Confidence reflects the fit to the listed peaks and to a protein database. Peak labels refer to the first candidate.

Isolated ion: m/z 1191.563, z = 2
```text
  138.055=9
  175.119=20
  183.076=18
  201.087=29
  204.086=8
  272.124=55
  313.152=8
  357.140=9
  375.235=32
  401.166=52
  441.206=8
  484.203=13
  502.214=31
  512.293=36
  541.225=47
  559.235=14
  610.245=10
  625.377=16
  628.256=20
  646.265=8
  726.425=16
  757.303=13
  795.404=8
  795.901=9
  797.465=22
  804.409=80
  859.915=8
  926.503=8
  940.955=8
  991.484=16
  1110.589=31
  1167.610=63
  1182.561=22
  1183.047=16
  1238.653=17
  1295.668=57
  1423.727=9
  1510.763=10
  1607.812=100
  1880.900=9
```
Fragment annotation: 175.119 = y1+ +R; 375.235 = y3+ +SL; 512.293 = y4+ +H; 625.377 = y5+ +L; 726.425 = y6+ +T; 797.465 = y7+ +A; 926.503 = y8+ +E; 1110.589 = y10+ +PS; 1167.610 = y11+ +G; 1238.653 = y12+ +A; 1295.668 = y13+ +G; 1423.727 = y14+ +Q; 1510.763 = y15+ +S; 1607.812 = y16+ +P; 804.409 = y16++; 1880.900 = y19+ +GSE; 940.955 = y19++; 991.484 = y20++ +T; 201.087 = b2+ +(+42.01)-SA; 272.124 = b3+ +A; 401.166 = b4+ +E; 502.214 = b5+ +T; 559.235 = b6+ +G; 646.265 = b7+ +S; 795.404 = y16-H2O++; 795.901 = y16-NH3++; 183.076 = b2-H2O+; 484.203 = b5-H2O+; 541.225 = b6-H2O+; 628.256 = b7-H2O+; 757.303 = b8-H2O+; 1182.561 = precursor-H2O++; 1183.047 = precursor-NH3++; 313.152 = int(PSQ); 441.206 = int(PSQGA)
Leading candidate: (+42.01)-SAAETGSEPSQGAGPSEATLHSLR, firm
Intensity explained: 95%
Cleavages seen: 20 of 23
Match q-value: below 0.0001
Protein match: Aldehyde dehydrogenase family 3 member B2 (Aldh3b2, E9Q3E1)
Neutral mass: 2381.111 Da
Residues whose order the peaks leave open: S1-A2, P15-S16, S22-L23

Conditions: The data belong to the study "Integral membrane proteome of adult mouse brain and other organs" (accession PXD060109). Taxonomy: Mus musculus. Digested with trypsin.